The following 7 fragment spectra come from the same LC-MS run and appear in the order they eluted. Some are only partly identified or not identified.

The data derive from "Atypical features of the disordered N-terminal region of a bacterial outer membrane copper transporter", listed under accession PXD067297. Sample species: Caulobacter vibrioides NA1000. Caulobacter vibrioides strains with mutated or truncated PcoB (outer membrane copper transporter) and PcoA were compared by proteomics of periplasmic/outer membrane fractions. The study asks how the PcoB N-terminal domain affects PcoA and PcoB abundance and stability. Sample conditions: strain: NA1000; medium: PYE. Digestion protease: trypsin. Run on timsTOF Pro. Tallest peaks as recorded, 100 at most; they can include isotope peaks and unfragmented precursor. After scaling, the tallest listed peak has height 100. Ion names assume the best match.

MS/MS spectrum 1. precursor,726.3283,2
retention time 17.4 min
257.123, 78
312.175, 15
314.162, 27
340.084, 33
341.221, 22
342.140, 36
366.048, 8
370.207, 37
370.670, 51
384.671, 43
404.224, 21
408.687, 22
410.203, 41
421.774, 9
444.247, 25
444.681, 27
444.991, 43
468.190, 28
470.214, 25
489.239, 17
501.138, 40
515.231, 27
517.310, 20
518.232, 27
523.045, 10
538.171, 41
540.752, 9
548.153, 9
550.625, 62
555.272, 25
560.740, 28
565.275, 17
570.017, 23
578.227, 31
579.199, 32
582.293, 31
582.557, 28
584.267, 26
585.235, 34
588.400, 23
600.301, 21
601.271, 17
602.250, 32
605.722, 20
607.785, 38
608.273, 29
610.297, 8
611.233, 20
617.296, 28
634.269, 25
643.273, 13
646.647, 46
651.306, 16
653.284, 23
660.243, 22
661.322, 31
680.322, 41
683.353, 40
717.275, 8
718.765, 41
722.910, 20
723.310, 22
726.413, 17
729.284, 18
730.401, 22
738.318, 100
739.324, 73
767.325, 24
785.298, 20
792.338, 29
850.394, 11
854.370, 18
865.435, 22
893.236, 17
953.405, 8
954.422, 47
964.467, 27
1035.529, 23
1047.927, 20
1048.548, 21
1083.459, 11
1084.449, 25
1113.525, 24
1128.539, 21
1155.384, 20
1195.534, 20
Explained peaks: 257.12 b3, 370.21 b4, 582.29 b6-H2O, 600.30 b6, 653.28 y11-H2O 2+, 738.32 y6, 739.32 y6 isotope, 850.39 b9-H2O, 953.41 y8, 1195.53 y10
Proposed sequence: GAQIETNPGNC(cam)YK
Certainty: 99%
Alternative assignments: none close
Modifications: carbamidomethylation on C11 | Elemental formula: C60H94N18O22S | Calculated monoisotopic mass: 1450.6511 Da | Precursor mass error: -6.2 ppm | Cleavages seen: 5 of 12 | Species: Caulobacter vibrioides

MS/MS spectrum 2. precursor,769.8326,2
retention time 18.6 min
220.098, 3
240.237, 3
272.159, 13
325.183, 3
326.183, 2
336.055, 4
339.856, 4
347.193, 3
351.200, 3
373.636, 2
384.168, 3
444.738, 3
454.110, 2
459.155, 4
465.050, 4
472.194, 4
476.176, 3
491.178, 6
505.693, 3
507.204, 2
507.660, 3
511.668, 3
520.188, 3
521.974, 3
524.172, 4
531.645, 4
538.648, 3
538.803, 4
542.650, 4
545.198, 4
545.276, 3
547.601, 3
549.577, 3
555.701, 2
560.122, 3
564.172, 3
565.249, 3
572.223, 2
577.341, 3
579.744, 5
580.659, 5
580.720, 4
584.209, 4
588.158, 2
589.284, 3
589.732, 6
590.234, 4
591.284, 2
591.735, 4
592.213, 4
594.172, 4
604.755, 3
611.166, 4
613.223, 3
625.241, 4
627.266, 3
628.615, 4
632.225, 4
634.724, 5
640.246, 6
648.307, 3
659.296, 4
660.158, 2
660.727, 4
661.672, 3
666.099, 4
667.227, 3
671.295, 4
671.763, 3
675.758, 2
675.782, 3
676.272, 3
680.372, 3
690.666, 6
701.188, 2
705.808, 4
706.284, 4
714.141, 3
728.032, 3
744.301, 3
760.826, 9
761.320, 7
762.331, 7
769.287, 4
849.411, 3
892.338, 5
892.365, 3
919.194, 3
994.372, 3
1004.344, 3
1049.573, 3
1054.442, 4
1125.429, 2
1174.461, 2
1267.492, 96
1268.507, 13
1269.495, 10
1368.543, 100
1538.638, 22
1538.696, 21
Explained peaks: no assignments
Proposed sequence: unidentified

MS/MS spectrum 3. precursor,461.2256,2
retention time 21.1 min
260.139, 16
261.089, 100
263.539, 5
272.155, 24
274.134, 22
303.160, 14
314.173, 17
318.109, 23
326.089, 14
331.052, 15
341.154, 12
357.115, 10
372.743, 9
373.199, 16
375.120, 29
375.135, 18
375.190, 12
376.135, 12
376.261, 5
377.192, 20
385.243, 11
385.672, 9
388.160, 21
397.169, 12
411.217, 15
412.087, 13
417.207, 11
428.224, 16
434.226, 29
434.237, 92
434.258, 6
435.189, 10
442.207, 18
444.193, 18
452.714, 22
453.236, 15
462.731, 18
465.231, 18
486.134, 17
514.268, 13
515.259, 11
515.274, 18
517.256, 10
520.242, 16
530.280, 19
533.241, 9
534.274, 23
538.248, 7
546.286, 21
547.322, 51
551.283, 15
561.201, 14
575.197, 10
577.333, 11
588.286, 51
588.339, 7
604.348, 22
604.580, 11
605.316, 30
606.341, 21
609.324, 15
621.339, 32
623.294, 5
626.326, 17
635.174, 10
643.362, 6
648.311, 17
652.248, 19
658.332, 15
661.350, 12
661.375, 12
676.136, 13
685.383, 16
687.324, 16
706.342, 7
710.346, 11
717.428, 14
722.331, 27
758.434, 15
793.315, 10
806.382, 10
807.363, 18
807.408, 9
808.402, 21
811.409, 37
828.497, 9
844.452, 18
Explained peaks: 261.09 b2, 318.11 b3, 357.12 b4-H2O, 375.14 b4, 417.21 y4-NH3, 434.24 y4, 452.71 precursor-NH3 2+, 547.32 y5, 604.35 y6, 643.36 y7-H2O, 661.38 y7
Proposed sequence: YN(-nh3)GGISATR
Certainty: 30%
Alternative assignments: something else 70%

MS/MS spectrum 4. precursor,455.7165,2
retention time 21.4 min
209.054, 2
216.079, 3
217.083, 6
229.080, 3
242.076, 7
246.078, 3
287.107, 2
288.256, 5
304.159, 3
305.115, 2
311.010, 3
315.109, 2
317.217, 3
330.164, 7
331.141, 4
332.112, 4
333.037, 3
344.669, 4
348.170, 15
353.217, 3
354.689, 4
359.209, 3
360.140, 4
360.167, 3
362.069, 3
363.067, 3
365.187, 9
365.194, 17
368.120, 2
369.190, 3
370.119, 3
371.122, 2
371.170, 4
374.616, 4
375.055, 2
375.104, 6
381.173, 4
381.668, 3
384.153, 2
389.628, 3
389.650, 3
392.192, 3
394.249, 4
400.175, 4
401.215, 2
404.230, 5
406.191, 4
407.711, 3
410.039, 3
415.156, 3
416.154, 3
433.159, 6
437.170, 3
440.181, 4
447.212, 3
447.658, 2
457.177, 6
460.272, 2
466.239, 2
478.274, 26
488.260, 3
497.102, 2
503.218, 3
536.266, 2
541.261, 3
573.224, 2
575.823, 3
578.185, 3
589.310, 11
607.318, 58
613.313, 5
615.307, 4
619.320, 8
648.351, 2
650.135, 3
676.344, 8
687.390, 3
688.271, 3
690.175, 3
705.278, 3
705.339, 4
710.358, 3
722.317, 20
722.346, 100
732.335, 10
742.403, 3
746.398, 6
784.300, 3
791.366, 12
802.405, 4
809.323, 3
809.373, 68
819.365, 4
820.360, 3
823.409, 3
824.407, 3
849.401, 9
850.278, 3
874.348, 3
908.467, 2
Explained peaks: 304.16 y4 2+, 348.17 y2-NH3, 365.19 y2, 433.16 b4, 447.21 precursor-NH3 2+, 478.27 y3, 589.31 y4-H2O, 607.32 y4, 722.35 y5, 791.37 y6-H2O, 809.37 y6
Proposed sequence: TSDEIW(kyn)R
Certainty: 90%
Alternative assignments: none close
Modifications: oxidation to kynurenine on W6 | Elemental formula: C38H59N11O15 | Calculated monoisotopic mass: 909.4192 Da | Precursor mass error: -0.8 ppm | Cleavages seen: 5 of 6 | Species: Caulobacter vibrioides

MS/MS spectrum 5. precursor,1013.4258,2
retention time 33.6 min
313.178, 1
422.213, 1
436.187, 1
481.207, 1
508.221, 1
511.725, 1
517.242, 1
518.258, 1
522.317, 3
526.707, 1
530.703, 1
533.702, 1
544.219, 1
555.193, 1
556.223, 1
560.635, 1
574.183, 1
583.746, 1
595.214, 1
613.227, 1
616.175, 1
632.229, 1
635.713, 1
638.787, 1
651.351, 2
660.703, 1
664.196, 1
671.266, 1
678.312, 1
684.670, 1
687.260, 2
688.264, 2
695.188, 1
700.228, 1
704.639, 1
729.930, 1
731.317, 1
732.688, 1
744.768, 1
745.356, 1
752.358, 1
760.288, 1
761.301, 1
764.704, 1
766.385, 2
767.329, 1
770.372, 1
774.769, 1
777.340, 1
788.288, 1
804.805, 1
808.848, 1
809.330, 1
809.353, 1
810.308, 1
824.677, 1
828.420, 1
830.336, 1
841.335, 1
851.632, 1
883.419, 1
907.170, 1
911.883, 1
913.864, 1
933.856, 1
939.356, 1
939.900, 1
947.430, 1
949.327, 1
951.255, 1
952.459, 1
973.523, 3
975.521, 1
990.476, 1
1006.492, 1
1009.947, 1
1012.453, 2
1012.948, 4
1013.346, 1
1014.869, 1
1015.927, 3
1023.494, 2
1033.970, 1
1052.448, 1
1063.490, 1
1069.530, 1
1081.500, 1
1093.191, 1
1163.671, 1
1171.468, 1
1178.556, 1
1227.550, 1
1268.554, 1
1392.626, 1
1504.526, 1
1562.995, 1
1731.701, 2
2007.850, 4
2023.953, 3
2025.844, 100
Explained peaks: 522.32 y4, 651.35 y5, 766.39 y6, 808.85 y14 2+, 809.35 y14 2+ isotope, 830.34 b7, 939.90 y16 2+, 952.46 y8, 1063.49 y9-H2O, 1081.50 y9, 1504.53 b13, 1731.70 y15, 2025.84 precursor
Proposed sequence: FFDYDAADEADDEPLHR
Certainty: 90%
Alternative assignments: none close
Modifications: none | Elemental formula: C89H120N22O33 | Calculated monoisotopic mass: 2024.8388 Da | Precursor mass error: -0.9 ppm | Cleavages seen: 9 of 16 | Species: Caulobacter vibrioides

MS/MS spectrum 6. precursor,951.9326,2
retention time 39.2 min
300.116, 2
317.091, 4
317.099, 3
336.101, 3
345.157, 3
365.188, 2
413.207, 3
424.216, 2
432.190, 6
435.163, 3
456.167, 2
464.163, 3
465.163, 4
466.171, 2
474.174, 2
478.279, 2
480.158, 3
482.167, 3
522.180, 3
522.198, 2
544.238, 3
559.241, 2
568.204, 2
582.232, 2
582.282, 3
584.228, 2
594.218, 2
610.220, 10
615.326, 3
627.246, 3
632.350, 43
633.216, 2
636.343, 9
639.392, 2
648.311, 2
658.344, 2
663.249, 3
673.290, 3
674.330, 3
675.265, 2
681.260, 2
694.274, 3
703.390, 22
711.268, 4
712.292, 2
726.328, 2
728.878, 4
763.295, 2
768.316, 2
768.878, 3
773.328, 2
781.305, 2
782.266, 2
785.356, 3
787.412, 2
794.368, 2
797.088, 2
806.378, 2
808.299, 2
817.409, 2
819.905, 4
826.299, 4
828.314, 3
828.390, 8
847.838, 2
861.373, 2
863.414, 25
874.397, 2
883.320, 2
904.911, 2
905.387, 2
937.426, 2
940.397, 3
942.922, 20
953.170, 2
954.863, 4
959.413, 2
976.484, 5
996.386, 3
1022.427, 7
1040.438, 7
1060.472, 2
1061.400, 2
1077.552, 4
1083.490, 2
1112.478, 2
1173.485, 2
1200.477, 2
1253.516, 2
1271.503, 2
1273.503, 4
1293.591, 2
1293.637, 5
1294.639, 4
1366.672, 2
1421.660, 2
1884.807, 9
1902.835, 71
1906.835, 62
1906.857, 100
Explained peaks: 317.09 b3-H2O, 345.16 int IC(cam)A, 464.16 b4-H2O, 478.28 y4, 482.17 b4, 582.23 a6, 610.22 b6, 615.33 y6-NH3, 632.35 y6, 674.33 y13-NH3 2+, 703.39 y7, 711.27 b7, 808.30 b8-H2O, 826.30 b8, 828.39 y16 2+, 863.41 y8, 942.92 precursor-H2O 2+, 976.48 y9, 1022.43 b10-H2O, 1040.44 b10, 1077.55 y10, 1200.48 b11, 1253.52 b12-H2O, 1271.50 b12, 1293.64 y12, 1294.64 y12 isotope, 1421.66 y14, 1902.84 precursor
Proposed sequence: SC(cam)SFGATDTIC(cam)APGGVFR
Certainty: 99%
Alternative assignments: none close
Modifications: carbamidomethylation on C2 and carbamidomethylation on C11 | Elemental formula: C80H123N23O27S2 | Calculated monoisotopic mass: 1901.8400 Da | Precursor mass error: +5.6 ppm | Cleavages seen: 10 of 17 | Species: Caulobacter vibrioides

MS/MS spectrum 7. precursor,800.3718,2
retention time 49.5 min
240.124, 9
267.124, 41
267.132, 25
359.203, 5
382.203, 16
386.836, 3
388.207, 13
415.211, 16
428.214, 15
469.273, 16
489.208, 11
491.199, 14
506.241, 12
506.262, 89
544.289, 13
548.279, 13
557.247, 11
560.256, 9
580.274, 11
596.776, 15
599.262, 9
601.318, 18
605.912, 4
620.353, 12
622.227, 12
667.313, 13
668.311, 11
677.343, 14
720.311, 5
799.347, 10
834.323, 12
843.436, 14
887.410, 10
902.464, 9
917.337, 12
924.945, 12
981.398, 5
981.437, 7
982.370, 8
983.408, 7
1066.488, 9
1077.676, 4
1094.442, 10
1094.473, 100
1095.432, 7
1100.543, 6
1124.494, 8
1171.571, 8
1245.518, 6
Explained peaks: 267.13 y2, 489.21 b5, 506.26 y5, 560.26 b6, 599.26 b7-H2O, 834.32 b9, 981.40 b10, 1066.49 a11, 1094.47 b11
Proposed sequence: AGVTC(cam)AGGC(cam)FIPAAFT
Certainty: 85%
Alternative assignments: something else 15%
Modifications: carbamidomethylation on C5 and carbamidomethylation on C9 | Elemental formula: C70H106N18O21S2 | Calculated monoisotopic mass: 1598.7221 Da | Precursor mass error: +4.3 ppm | Cleavages seen: 6 of 15 | Species: Caulobacter vibrioides